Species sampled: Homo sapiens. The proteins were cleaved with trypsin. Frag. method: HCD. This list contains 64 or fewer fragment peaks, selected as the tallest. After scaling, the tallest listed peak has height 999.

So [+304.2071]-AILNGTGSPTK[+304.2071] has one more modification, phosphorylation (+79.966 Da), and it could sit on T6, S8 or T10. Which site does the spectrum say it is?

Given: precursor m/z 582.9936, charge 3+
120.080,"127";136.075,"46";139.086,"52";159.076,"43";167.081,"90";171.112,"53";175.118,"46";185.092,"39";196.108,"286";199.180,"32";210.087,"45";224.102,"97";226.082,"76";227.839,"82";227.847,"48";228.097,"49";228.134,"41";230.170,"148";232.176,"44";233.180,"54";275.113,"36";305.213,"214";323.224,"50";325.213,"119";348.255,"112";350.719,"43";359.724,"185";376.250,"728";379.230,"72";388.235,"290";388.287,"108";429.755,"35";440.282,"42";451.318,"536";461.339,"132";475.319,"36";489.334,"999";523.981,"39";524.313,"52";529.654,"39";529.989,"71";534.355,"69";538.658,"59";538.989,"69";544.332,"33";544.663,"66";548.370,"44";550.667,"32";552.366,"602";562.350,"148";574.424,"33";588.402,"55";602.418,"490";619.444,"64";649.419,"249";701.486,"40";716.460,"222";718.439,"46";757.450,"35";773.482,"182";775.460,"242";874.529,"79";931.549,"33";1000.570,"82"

The evidence from b6 at 874.529 and b7 at 931.549 fits S8 and not T6. The ions y3++ at 325.213, y2 at 552.366 and y3 at 649.419 fit S8 and not T10. It is on S8, making the peptide [+304.2071]-AILNGTGS[+79.9663]PTK[+304.2071].

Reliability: 0.99
Ion assignments: y1 at 451.318; y2 at 552.366; y3 at 649.419; y3++ at 325.213; b1 at 376.250; b2 at 489.334; b3 at 602.418; b4 at 716.460; b5 at 773.482; b6 at 874.529; b7 at 931.549; y2-H2O at 534.355; y4-H3PO4 at 718.439; y4-H3PO4++ at 359.724; y5-H3PO4 at 775.460; y5-H3PO4++ at 388.235; b8-H3PO4 at 1000.570; a1 at 348.255; a2 at 461.339; a3 at 574.424; internal-GT at 159.076; internal-LN at 228.134; whole tag at 305.213